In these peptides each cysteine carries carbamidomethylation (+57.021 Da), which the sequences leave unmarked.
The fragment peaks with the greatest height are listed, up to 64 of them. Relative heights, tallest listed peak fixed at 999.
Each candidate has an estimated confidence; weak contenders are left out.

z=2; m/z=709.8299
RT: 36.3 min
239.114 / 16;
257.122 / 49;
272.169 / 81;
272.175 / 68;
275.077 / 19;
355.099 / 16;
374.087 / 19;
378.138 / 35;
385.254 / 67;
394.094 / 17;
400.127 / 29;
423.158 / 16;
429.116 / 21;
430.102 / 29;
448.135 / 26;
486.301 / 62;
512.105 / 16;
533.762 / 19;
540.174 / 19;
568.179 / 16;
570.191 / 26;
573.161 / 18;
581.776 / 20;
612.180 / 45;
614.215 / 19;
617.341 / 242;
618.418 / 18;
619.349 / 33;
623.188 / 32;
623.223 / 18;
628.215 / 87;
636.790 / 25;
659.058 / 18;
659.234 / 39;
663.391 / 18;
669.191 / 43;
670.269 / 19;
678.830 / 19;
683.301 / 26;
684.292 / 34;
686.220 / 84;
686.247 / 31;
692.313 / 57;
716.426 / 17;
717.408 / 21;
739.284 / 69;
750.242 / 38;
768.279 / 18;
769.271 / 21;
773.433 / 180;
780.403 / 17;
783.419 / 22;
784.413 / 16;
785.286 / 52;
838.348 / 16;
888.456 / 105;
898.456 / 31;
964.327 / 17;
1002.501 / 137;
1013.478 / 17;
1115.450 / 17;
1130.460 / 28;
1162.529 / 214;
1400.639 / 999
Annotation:
m/z 239.11: b2-18
m/z 257.12: b2
m/z 272.17: y2
m/z 275.08: internal-CN
m/z 385.25: y3
m/z 400.13: b3-17
m/z 486.30: y4
m/z 617.34: y5
m/z 628.22: b5-18
m/z 636.79: y11-18^2
m/z 686.22: b6-17
m/z 773.43: y7
m/z 785.29: b7-17
m/z 888.46: y8
m/z 1002.50: y9
m/z 1130.46: b10-17
m/z 1162.53: y10
Putative peptide: QQCNDGVMTLPR (99%)
Mods: only the fixed ones | Calculated mass: 1417.6442 Da | Intensity explained: 40% | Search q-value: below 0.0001 | Observed mass: 1417.645 Da | Order not fixed by the main ion series: G6-V7, P11-R12

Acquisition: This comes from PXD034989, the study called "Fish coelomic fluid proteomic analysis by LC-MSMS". The proteins were cleaved with trypsin. For these measurements the instrument was timsTOF Pro.